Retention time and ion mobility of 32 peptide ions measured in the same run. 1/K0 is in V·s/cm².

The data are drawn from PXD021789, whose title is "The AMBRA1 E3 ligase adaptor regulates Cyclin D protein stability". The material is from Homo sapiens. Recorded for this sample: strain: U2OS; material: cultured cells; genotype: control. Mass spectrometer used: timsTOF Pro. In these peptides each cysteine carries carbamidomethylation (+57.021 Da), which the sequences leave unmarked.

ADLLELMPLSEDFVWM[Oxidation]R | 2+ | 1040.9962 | 39.1 min | 1.200
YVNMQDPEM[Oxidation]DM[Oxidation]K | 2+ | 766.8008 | 9.7 min | 0.997
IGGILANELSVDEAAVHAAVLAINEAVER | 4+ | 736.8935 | 43.9 min | 0.977
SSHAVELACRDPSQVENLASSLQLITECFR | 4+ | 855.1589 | 33.6 min | 0.961
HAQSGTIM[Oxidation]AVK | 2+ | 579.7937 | 0.5 min | 0.927
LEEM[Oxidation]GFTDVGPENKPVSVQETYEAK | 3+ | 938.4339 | 18.6 min | 1.028
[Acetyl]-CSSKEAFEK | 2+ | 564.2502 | 6.2 min | 0.875
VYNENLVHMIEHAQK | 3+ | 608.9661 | 19.0 min | 0.890
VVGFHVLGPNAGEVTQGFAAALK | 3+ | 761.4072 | 28.4 min | 0.953
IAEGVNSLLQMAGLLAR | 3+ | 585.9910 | 38.0 min | 0.884
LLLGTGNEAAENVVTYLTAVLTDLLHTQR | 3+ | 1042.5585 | 47.1 min | 1.242
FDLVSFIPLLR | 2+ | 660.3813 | 39.9 min | 0.960
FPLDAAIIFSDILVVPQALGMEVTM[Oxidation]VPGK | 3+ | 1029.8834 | 47.0 min | 1.216
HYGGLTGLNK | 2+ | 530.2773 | 8.4 min | 0.874
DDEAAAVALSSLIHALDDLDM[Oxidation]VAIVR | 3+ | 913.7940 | 47.0 min | 1.171
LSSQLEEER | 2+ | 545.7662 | 7.3 min | 0.872
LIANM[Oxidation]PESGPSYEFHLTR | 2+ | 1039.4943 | 19.5 min | 1.203
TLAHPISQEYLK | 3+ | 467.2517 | 13.9 min | 0.857
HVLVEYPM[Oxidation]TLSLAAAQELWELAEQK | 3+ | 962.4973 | 38.9 min | 1.175
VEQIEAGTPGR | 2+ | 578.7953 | 7.7 min | 0.870
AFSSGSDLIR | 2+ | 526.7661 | 13.9 min | 0.862
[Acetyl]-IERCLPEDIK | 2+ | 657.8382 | 8.2 min | 0.968
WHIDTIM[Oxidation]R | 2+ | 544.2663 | 13.8 min | 0.868
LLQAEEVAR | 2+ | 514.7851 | 7.6 min | 0.884
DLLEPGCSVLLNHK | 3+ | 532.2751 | 21.0 min | 0.862
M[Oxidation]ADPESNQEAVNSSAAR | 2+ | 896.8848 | 6.3 min | 1.058
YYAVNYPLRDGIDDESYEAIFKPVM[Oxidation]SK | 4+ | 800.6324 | 26.7 min | 1.010
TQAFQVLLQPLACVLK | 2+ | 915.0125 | 37.6 min | 1.146
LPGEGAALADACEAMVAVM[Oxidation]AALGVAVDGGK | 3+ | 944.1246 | 45.6 min | 1.155
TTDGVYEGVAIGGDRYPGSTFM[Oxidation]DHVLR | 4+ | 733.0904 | 21.6 min | 0.976
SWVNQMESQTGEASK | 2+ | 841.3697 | 16.0 min | 1.045
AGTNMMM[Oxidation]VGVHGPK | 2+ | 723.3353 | 12.0 min | 1.053